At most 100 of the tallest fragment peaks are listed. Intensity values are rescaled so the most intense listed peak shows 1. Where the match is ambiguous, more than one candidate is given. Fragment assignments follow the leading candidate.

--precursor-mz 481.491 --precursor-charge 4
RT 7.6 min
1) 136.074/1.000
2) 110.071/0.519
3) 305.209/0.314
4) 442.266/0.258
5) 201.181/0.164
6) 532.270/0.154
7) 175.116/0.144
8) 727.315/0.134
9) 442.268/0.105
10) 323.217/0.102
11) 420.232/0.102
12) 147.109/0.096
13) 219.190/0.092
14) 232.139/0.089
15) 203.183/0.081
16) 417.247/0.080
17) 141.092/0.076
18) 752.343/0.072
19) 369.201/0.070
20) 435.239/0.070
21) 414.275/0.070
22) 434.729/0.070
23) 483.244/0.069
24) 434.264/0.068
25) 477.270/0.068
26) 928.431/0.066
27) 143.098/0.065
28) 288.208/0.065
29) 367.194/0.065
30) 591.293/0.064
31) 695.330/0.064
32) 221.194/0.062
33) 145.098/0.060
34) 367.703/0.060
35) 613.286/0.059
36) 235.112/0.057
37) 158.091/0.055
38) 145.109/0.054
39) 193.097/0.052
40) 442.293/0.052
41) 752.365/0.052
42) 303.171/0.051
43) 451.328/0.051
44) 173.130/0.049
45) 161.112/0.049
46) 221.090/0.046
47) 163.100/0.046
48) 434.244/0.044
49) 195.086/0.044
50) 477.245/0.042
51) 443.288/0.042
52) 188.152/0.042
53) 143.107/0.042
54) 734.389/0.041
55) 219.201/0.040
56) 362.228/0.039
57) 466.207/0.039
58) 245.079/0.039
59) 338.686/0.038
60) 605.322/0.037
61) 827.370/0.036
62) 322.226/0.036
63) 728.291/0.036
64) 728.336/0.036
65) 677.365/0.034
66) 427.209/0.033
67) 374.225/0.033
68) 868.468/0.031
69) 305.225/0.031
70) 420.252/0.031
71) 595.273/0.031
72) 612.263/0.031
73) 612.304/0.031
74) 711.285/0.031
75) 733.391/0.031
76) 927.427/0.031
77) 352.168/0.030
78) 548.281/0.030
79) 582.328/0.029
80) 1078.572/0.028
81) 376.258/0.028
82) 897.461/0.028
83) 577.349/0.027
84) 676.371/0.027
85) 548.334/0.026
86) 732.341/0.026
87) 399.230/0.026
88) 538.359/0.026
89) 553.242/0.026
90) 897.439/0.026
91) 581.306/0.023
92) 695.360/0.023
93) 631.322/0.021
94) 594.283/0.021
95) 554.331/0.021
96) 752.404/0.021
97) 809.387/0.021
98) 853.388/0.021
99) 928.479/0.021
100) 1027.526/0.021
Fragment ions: 110.071 (imm(H)), 136.074 (imm(Y)), 158.091 (y1-NH3), 175.116 (y1), 232.139 (y2), 303.171 (b2^2), 305.209 (cleaved tag), 338.686 (b3^2), 352.168 (y3-NH3), 367.194 (b4^2), 369.201 (y3), 414.275 (a1), 442.268 (b1), 466.207 (y4-NH3), 483.244 (y4), 577.349 (a2), 594.283 (y5-H2O), 595.273 (y10^2), 676.371 (b3), 727.315 (y6), 732.341 (y13-NH3^2), 733.391 (b4), 734.389 (b4 iso1), 927.427 (y8), 928.431 (y8 iso1), 1078.572 (b7-H2O)
Peptide call: [iTRAQ8plex]-HYAGYVTVDENHGR via the M+1 peak, probability 0.90
Mods: an iTRAQ 8-plex tag on the N-terminus
Chemical formula: C77[13C]7H124N25[15N]O26
Share of listed intensity explained: 45%
Cleavages seen: 10 of 13
Measured neutral mass: 1921.935 Da (M+1 peak)

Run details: The sample analysed here came from Arachis hypogaea. The digest was prepared with trypsin. Measurements were performed with TripleTOF 5600 as the instrument.